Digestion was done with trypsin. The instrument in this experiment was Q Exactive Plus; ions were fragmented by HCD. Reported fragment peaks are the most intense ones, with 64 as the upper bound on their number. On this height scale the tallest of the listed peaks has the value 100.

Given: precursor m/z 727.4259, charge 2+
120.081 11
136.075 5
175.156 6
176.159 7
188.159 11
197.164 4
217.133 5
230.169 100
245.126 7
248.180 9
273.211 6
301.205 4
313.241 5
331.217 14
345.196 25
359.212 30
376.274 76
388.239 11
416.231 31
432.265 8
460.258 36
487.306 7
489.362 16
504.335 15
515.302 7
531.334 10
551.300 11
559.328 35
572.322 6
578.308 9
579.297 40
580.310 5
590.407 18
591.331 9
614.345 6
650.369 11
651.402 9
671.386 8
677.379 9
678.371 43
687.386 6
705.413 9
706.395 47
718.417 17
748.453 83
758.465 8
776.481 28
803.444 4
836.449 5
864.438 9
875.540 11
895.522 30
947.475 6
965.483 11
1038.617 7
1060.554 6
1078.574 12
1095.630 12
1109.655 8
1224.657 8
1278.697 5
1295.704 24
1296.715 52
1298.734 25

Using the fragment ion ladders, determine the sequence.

Precursor (2+) at m/z 727.4259: neutral mass 1452.837 Da.

y series | from C-terminus | start H2O + H+ (19.018):
y1 376.274: +357.256 = K(+229.16)
y2 504.335: +128.061 = Q
y3 651.402: +147.067 = F
y4 748.453: +97.051 = P
y5 895.522: +147.069 = F
y7 1095.630: +200.108 = a gap that could be L/I + S, or T + V
What is left from the last y ion to MH+: 358.21 = E with the terminal +229.16

b series, reading in from the N-terminus, initial value a proton (1.007):
b1 359.212: +358.205 = E with the terminal +229.16
b2 460.258: +101.046 = T
b3 559.328: +99.070 = V
b4 706.395: +147.067 = F
b5 803.444: +97.049 = P
b7 1078.574: +275.130 = a gap that could be F + Q
Step from the final b ion to the whole peptide (MH+ - H2O): 357.26 = K(+229.16)

Answer: the peptide is [TMT6plex]-ETVFPFQK[TMT6plex], with calculated mass 1452.838 Da.

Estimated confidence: 0.99
Fragment matches: imm F = 120.081, FP-CO internal = 217.133, tag ion = 230.169, FP internal = 245.126, a1 = 331.217, b1 = 359.212, y1 = 376.274, a2 = 432.265, b2 = 460.258, y2-NH3 = 487.306, y2 = 504.335, a3 = 531.334, b3 = 559.328, y3 = 651.402, b4 = 706.395, precursor-H2O++ = 718.417, y4 = 748.453, b5 = 803.444, y5 = 895.522, b7-H2O = 1060.554, b7 = 1078.574, y7 = 1095.630